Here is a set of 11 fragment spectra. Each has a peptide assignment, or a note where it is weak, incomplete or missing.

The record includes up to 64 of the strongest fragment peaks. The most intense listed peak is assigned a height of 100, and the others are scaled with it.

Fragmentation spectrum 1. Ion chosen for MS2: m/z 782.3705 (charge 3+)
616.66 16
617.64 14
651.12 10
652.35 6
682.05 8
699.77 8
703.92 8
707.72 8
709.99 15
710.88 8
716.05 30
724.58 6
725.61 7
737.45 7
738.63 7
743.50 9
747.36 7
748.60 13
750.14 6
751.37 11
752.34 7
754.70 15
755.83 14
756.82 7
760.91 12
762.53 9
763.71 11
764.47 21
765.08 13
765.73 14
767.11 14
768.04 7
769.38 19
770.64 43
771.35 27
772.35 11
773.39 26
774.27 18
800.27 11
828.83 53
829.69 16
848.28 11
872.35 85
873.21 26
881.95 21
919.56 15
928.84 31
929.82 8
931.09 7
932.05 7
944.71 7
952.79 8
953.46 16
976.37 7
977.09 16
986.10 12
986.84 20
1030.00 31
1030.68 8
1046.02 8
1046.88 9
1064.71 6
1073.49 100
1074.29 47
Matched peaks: {"651.12": "y11^2+", "747.36": "b8", "771.35": "y13^2+", "828.83": "y15^2+", "872.35": "y16^2+", "928.84": "y17^2+", "986.10": "y18^2+", "1073.49": "y20^2+"}
Likeliest peptide: SLSSDLSGGQIHFQEEEDAPAK
P(correct): 0.40
Observed mass: 2344.090 Da

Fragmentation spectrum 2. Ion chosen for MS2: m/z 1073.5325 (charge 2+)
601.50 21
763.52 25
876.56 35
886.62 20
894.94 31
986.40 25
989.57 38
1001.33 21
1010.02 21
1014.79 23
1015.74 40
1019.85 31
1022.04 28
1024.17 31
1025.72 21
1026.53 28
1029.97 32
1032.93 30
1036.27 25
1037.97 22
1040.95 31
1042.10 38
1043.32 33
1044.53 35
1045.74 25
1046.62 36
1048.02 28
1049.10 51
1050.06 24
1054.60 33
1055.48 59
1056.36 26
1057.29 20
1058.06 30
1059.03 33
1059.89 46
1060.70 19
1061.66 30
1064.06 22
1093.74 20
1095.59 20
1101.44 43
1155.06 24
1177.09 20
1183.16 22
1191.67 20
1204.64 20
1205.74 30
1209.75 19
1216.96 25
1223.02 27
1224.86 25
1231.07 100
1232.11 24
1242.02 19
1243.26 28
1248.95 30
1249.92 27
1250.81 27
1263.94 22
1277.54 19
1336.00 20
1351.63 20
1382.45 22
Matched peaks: none made
Likeliest peptide: unknown
Observed mass: 2145.050 Da

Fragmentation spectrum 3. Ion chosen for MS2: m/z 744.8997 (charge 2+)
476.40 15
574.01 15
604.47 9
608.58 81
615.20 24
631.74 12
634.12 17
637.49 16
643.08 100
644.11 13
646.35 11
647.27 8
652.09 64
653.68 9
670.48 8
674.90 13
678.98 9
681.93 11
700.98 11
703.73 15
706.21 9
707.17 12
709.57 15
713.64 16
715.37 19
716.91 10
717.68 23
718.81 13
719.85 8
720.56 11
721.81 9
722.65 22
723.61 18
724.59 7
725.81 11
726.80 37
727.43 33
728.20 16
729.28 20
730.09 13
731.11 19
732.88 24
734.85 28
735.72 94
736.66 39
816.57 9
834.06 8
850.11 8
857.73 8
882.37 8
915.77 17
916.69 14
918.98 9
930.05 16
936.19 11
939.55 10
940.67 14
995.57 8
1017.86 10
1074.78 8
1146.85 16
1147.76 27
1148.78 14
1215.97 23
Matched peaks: {"476.40": "y4", "604.47": "y5", "608.58": "y11^2+", "643.08": "y12-18^2+", "652.09": "y12^2+", "717.68": "y6", "718.81": "y6 isotope", "735.72": "precursor-18^2+", "816.57": "y7", "857.73": "a9", "995.57": "b10-18", "1017.86": "y9", "1215.97": "y11"}
Likeliest peptide: VSSPTSNVLQSLEK
P(correct): 0.70
Observed mass: 1487.785 Da

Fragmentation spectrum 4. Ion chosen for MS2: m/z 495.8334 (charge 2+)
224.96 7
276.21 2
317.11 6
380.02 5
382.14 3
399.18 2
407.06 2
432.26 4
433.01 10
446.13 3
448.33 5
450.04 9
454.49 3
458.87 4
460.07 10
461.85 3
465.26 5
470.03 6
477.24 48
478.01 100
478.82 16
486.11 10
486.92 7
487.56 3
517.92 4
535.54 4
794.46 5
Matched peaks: none made
Likeliest peptide: unassigned
Observed mass: 989.652 Da

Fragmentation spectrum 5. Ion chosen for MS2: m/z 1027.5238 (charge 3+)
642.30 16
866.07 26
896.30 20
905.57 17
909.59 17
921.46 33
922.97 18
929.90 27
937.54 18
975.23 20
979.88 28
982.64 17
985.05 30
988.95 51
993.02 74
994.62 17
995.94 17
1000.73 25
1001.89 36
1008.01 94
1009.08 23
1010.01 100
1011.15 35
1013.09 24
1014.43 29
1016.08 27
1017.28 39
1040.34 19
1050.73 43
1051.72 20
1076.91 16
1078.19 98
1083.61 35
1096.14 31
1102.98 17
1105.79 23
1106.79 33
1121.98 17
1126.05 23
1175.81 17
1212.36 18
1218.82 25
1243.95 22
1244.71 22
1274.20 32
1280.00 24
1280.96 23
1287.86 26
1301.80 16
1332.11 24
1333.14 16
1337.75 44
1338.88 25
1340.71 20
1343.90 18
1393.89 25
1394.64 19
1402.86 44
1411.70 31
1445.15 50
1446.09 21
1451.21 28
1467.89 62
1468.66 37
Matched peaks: {"994.62": "y9", "1102.98": "y20^2+", "1337.75": "b24^2+", "1402.86": "y25^2+", "1467.89": "b26^2+"}
Likeliest peptide: YLKLDLMNHPEMVSENATVAFQAAIFK
P(correct): 0.50
Observed mass: 3079.550 Da

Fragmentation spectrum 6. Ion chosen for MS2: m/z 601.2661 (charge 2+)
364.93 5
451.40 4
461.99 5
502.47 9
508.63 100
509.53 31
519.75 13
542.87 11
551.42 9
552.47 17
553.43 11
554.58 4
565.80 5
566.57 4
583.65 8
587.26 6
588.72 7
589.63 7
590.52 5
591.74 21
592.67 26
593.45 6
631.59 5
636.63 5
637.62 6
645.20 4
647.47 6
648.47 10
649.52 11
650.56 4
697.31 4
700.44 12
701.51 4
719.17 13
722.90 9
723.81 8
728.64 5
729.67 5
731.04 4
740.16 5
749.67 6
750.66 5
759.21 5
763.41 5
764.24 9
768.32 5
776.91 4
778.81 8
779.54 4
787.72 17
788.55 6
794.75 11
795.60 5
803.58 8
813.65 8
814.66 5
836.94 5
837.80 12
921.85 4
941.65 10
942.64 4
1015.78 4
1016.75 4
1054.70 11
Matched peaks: {"502.47": "y4", "592.67": "precursor-18^2+", "631.59": "y5", "700.44": "b7", "701.51": "b7 isotope", "813.65": "b8", "814.66": "b8 isotope", "941.65": "b9", "942.64": "b9 isotope", "1054.70": "b10"}
Likeliest peptide: DDGGPEEIQIE
P(correct): 0.35
Observed mass: 1200.518 Da

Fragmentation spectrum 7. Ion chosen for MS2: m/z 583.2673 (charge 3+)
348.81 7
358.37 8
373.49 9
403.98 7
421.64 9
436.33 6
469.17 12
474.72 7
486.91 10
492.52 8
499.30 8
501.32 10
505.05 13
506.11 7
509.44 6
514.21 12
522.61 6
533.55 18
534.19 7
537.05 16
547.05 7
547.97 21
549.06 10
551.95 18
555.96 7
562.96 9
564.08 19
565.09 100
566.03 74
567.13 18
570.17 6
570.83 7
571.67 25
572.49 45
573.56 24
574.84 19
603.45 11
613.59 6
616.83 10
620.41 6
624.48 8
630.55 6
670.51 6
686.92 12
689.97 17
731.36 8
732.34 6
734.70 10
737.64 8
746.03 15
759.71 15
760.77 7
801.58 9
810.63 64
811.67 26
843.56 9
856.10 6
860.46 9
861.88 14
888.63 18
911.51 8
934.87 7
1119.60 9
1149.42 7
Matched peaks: none made
Likeliest peptide: no confident match
Observed mass: 1746.780 Da

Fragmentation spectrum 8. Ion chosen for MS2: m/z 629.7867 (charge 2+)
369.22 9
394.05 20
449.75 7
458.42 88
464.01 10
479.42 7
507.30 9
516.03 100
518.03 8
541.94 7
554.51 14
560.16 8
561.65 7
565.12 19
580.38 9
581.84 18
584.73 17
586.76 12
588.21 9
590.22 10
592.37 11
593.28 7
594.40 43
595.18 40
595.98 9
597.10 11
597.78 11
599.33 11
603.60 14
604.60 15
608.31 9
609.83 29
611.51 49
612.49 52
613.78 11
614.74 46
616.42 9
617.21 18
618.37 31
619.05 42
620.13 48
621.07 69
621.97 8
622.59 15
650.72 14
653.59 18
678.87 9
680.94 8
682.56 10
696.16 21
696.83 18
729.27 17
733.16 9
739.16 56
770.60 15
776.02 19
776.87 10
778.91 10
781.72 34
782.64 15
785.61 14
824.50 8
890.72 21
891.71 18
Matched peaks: {"369.22": "y3", "458.42": "y8^2+", "516.03": "y9^2+", "560.16": "b5", "612.49": "y5", "621.07": "precursor-18^2+"}
Likeliest peptide: (ac)-ADDESSSRPPR
P(correct): 0.35
Observed mass: 1257.559 Da

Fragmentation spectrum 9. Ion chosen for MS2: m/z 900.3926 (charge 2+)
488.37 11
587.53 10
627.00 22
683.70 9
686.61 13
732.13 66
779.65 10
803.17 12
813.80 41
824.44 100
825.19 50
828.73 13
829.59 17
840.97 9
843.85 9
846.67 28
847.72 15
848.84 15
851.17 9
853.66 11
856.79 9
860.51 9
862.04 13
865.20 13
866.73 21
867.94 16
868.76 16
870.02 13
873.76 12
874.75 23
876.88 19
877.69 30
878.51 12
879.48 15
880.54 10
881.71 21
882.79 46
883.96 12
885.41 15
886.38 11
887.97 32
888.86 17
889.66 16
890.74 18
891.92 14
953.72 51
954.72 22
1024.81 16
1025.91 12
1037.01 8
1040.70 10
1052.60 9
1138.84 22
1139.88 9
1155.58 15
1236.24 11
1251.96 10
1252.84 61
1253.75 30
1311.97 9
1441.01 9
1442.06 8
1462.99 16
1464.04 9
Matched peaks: {"627.00": "y10^2+", "683.70": "y11^2+", "732.13": "y12^2+", "813.80": "y13^2+", "877.69": "y7", "878.51": "y7 isotope", "1040.70": "y8", "1155.58": "y9", "1252.84": "y10", "1253.75": "y10 isotope", "1462.99": "y12", "1464.04": "y12 isotope"}
Likeliest peptide: SSYPLPDYHFDDESK
P(correct): 0.85
Molecular formula: C81H110N18O29; Organism: Selaginella moellendorffii; Observed mass: 1798.771 Da

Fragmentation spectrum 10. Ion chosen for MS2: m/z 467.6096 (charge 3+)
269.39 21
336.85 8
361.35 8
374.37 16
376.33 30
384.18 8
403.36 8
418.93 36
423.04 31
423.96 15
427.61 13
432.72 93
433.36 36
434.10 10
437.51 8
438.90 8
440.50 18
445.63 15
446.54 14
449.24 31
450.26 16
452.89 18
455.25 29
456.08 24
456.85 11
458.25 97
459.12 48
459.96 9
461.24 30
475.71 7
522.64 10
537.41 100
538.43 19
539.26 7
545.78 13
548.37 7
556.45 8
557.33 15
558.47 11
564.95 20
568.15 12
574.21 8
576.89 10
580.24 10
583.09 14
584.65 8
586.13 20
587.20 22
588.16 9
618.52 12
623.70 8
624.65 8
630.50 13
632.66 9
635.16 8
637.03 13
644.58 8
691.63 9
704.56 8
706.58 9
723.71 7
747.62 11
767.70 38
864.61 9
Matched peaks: none made
Likeliest peptide: no reliable match
Observed mass: 1399.807 Da

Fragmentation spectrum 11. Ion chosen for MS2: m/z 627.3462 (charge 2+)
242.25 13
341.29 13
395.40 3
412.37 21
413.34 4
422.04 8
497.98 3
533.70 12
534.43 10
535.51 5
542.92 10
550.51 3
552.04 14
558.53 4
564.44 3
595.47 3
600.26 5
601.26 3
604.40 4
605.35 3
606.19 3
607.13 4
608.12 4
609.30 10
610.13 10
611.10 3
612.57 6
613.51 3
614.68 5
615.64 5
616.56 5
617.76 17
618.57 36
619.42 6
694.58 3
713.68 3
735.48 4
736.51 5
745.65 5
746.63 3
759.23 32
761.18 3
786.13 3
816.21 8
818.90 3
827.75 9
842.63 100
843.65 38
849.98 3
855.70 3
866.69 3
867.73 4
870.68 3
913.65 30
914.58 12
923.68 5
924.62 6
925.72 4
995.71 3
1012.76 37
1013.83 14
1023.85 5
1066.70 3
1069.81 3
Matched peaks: {"242.25": "b2", "341.29": "b3", "395.40": "b4-17", "412.37": "b4", "413.34": "b4 isotope", "618.57": "precursor-18^2+", "745.65": "y7", "746.63": "y7 isotope", "842.63": "y8", "843.65": "y8 isotope", "913.65": "y9", "914.58": "y9 isotope", "995.71": "y10-17", "1012.76": "y10", "1013.83": "y10 isotope"}
Likeliest peptide: IQVAPPGSTEVR
P(correct): 0.60
Observed mass: 1252.678 Da

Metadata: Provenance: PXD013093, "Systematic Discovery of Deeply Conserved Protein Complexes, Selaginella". Species of origin: Selaginella moellendorffii. Digest: trypsin. Instrument of acquisition: Orbitrap Fusion Lumos. MS2 resolution: low (0.5 m/z tolerance).